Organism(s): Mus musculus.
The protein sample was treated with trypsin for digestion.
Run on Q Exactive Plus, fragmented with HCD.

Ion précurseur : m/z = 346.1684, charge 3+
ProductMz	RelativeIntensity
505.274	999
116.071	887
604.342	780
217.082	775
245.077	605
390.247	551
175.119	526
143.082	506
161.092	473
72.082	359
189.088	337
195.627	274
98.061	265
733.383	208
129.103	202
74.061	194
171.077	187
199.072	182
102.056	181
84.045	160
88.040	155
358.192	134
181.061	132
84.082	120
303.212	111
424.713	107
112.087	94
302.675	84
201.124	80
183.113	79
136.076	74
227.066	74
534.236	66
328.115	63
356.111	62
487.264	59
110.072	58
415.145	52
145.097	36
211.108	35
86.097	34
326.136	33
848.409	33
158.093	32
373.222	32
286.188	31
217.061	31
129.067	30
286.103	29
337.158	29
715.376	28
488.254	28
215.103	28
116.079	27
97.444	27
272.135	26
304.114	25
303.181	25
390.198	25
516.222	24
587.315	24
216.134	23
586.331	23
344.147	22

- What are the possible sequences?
  STDEVDSKR (confident)

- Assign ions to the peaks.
  175.119 y1+; 303.212 y2+; 390.247 y3+; 195.627 y3++; 505.274 y4+; 604.342 y5+; 302.675 y5++; 733.383 y6+; 848.409 y7+; 424.713 y7++; 189.088 b2+; 304.114 b3+; 158.093 y1-NH3+; 286.188 y2-NH3+; 373.222 y3-NH3+; 487.264 y4-H2O+; 586.331 y5-H2O+; 587.315 y5-NH3+; 715.376 y6-H2O+; 358.192 y6-H2O++; 171.077 b2-H2O+; 286.103 b3-H2O+; 415.145 b4-H2O+; 161.092 a2+; 199.072 internal-TD-H2O; 215.103 internal-VD; 216.134 internal-SK; 217.082 internal-TD; 227.066 internal-DE-H2O; 245.077 internal-DE; 326.136 internal-DEV-H2O; 344.147 internal-DEV; 72.082 Imm-V; 74.061 Imm-T; 84.045 Imm-E-H2O; 84.082 Imm-K-NH3; 88.040 Imm-D; 102.056 Imm-E; 112.087 Imm-R-NH3